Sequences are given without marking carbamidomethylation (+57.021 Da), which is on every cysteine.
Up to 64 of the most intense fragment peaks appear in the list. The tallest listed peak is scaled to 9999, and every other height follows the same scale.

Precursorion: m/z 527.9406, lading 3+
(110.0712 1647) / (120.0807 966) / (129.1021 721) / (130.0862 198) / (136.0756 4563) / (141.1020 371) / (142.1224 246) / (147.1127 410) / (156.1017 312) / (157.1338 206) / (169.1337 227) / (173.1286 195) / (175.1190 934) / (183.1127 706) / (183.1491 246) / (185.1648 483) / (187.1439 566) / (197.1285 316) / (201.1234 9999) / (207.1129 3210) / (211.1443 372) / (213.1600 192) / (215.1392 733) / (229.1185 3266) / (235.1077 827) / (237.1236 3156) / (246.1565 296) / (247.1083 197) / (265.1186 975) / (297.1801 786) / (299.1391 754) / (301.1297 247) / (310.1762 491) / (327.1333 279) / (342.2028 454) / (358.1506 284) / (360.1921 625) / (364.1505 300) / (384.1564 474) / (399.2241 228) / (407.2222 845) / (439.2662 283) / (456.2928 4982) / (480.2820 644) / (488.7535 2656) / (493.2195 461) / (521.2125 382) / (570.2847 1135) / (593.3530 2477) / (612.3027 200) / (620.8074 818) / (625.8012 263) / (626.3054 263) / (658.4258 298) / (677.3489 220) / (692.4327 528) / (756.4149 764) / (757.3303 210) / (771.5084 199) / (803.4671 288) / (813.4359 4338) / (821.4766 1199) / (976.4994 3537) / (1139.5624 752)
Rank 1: DLLTYYGYHPLAR (confidence 0.99)
Precursor mass error: +0.8 ppm
Bonds covered: 10 of 12
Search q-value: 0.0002
Residues whose order the peaks leave open: D1-L2, P10-L11
Fragment ions: 175.1190 [y1] | 246.1565 [y2] | 456.2928 [y4] | 593.3530 [y5] | 297.1801 [y5^2] | 756.4149 [y6] | 813.4359 [y7] | 407.2222 [y7^2] | 976.4994 [y8] | 488.7535 [y8^2] | 1139.5624 [y9] | 570.2847 [y9^2] | 620.8074 [y10^2] | 677.3489 [y11^2] | 229.1185 [b2] | 342.2028 [b3] | 439.2662 [y4-NH3] | 201.1234 [a2] | 183.1491 [internal-PL-CO] | 187.1439 [internal-LT-CO] | 197.1285 [internal-LT-H2O] | 211.1443 [internal-PL] | 215.1392 [internal-LT] | 237.1236 [internal-TY-CO] | 247.1083 [internal-TY-H2O] | 265.1186 [internal-TY] | 299.1391 [internal-YY-CO] | 301.1297 [internal-YH] | 327.1333 [internal-YY] | 358.1506 [internal-GYH] | 384.1564 [internal-YYG] | 521.2125 [internal-YGYH] | 110.0712 [imm(H)] | 136.0756 [imm(Y)]

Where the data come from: Protease: trypsin. The fragmentation method was HCD, and the measurements were made on Orbitrap Exploris 480.